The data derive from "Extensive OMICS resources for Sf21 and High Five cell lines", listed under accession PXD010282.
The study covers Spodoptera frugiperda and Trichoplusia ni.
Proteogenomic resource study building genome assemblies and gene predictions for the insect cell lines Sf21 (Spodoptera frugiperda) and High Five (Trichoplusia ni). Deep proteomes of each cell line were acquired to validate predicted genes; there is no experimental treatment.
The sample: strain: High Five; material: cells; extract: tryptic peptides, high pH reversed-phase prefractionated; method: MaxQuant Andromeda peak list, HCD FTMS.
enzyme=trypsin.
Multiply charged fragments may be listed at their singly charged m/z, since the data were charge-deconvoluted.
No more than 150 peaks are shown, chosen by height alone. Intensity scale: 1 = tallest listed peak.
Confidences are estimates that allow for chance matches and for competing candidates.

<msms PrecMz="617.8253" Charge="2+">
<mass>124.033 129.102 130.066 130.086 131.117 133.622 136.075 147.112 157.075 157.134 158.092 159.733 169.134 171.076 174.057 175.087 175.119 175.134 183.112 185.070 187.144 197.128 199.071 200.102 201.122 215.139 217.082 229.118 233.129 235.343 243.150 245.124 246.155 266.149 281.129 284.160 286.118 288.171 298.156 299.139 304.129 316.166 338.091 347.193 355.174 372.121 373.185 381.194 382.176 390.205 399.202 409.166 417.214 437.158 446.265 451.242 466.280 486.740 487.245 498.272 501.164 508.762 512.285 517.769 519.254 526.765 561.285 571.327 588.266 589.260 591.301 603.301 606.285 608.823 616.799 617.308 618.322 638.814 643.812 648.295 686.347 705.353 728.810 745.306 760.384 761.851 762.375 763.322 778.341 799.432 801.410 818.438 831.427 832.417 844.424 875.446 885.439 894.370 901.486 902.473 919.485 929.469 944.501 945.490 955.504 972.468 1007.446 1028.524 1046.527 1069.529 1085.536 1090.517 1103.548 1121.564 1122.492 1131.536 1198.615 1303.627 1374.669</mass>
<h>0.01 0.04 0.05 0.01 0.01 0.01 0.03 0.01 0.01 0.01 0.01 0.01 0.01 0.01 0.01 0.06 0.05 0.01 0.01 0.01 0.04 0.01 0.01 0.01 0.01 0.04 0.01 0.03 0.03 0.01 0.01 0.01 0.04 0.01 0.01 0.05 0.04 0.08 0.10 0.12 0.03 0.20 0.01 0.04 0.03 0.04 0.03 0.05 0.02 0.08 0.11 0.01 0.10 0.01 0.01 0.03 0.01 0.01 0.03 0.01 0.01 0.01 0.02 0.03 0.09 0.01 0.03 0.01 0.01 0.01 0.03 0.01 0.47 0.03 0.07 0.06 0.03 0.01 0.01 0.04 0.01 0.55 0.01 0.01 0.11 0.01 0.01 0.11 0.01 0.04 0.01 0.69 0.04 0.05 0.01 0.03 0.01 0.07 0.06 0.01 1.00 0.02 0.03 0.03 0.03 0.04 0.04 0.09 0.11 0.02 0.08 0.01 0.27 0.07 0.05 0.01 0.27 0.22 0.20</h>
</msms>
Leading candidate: LW(+15.99)TLVSEQSR, 90%
Mods: oxidation on W2
Molecular formula: C54H87N15O18
Theoretical neutral mass: 1233.6354 Da
Intensity explained: 57%
Backbone bonds with an ion: 7 of 9
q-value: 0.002
Protein match: Large ribosomal subunit protein uL15 (LOC113508582, A0A7E5X521)
Protein's organism: Trichoplusia ni
Precursor neutral mass: 1233.636 Da
Identified fragments:
| m/z | ion |
|---|---|
| 919.49 | y8 |
| 818.44 | y7 |
| 705.35 | y6 |
| 606.29 | y5 |
| 1103.55 | y9-H2O |
| 316.17 | b2 |
| 399.20 | b3-H2O |
| 417.21 | b3 |
| 298.16 | b2-H2O |
| 519.25 | y4 |
| 288.17 | a2 |
| 1121.56 | y9 |
| 175.12 | y1 |
| 187.14 | TL-CO internal |
| 286.12 | W(+15.99)T-H2O internal |
| 215.14 | TL internal |
| 373.19 | y3-NH3 |
| 304.13 | W(+15.99)T internal |
| 608.82 | precursor-H2O^2 |
| 451.24 | y8-H2O^2 |
| 561.29 | y9^2 |
| 512.29 | b4-H2O |
| 589.26 | y5-NH3 |
| 245.12 | y2-NH3 |
| 801.41 | y7-NH3 |
| 197.13 | TL-H2O internal |
| 217.08 | SE internal |
| 199.07 | SE-H2O internal |
| 158.09 | y1-NH3 |